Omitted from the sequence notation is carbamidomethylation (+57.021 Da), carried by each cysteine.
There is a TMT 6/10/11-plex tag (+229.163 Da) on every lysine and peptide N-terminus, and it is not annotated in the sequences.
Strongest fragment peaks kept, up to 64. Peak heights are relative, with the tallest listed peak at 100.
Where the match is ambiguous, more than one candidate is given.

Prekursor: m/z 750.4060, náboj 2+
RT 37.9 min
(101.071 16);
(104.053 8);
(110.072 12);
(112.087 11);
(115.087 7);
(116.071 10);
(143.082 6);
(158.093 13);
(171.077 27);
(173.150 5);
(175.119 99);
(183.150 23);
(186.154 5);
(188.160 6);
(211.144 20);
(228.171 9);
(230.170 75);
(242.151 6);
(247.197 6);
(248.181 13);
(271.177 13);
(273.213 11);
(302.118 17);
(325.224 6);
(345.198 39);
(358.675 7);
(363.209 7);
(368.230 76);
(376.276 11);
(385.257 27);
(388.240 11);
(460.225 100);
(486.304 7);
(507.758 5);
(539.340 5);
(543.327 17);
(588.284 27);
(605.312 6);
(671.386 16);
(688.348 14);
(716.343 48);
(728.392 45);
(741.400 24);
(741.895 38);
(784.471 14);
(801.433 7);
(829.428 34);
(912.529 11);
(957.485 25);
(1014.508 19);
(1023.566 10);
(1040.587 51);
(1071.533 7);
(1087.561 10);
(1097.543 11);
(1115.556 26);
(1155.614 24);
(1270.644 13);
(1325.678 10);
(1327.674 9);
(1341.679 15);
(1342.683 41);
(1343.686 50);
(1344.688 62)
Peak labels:
101.071 → Imm-Q
112.087 → Imm-R-NH3
158.093 → y(1)-NH3
175.119 → y(1)
183.150 → internal PL-CO
211.144 → internal PL
230.170 → cleaved tag
242.151 → internal QL
271.177 → y(2)-NH3
345.198 → b(1)
368.230 → y(3)-NH3
385.257 → y(3)
460.225 → b(2)
486.304 → y(4)
543.327 → y(5)
588.284 → b(3)
671.386 → y(6)
688.348 → a(4)
716.343 → b(4)
741.400 → prec-H2O^2
741.895 → prec-NH3^2
784.471 → y(7)
801.433 → a(5)
829.428 → b(5)
912.529 → y(8)
957.485 → b(6)
1014.508 → b(7)
1023.566 → y(9)-NH3
1040.587 → y(9)
1087.561 → a(8)
1097.543 → b(8)-H2O
1115.556 → b(8)
1155.614 → y(10)
Peptide call: DDQQLQGTPLR - 0.99
Error: +2.1 ppm
Matched intensity: 68%
Bonds covered: 9 of 10
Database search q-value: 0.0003
Protein match: Proteasome assembly chaperone 2 (psmg2, I3J3E7)
Residues: 130-140
Protein's organism: Oreochromis niloticus
Neutral mass: 1498.797 Da
Residues whose order the peaks leave open: P9-L10

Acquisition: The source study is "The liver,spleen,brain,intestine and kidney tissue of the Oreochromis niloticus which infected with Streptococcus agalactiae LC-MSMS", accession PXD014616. Source species: Oreochromis niloticus niloticus. Nile tilapia were infected with a virulent Streptococcus agalactiae strain (HN016) or its attenuated passage-derived strain (YM001), alongside uninfected controls, to study how the pathogen causes acute meningitis. Host tissues were analysed by TMT-labelled quantitative proteomics with high-pH peptide fractionation. Sample conditions: fraction: 5. The sample was digested using trypsin. Note that the data were acquired on Q Exactive with HCD fragmentation.